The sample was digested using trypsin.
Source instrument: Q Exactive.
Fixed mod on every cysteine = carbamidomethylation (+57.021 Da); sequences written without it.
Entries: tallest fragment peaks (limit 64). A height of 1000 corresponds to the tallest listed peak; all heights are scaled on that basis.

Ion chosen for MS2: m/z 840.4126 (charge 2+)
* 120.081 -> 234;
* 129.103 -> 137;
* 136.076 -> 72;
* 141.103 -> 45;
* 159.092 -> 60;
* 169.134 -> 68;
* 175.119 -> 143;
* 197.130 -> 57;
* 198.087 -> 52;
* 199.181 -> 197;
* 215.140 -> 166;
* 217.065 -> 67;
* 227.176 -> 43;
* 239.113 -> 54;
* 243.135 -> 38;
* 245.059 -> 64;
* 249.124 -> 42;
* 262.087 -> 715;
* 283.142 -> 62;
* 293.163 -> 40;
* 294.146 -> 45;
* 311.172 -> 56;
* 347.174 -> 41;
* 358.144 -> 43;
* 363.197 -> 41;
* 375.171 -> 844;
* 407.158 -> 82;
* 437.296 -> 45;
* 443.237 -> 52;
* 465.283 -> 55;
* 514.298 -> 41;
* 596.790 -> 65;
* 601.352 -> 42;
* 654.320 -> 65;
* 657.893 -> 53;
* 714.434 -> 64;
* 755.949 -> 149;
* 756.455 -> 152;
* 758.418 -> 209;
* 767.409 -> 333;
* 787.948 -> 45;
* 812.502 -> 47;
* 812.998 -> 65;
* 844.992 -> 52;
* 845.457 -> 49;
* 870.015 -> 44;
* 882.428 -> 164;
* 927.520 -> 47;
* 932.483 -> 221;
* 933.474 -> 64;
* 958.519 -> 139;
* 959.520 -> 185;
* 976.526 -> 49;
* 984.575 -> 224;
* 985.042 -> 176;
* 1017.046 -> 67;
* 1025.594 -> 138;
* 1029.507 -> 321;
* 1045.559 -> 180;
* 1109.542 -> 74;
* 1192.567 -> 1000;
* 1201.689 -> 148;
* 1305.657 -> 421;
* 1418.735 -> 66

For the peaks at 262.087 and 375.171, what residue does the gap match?
Subtraction gives 113.084, which matches the residue mass of leucine or isoleucine (L/I) (113.084).

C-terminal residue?
R = arginine.

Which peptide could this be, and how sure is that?
M[Oxidation]NLIYFDLYQSTR
Estimated probability: 99%

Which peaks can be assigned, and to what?
y9 (1192.567); b3 (375.171); b2 (262.087); y10 (1305.657); y6 (767.409); y8 (1029.507); immonium F (120.081); int. LI-28 (199.181); y7 (882.428); y1 (175.119); immonium Y (136.076); y11 (1418.735); y9^2+ (596.790); y5 (654.320); b2-17 (245.059); b3-64 (311.172); b2-64 (198.087); int. LI (227.176); b3-17 (358.144); a3 (347.174); y3 (363.197)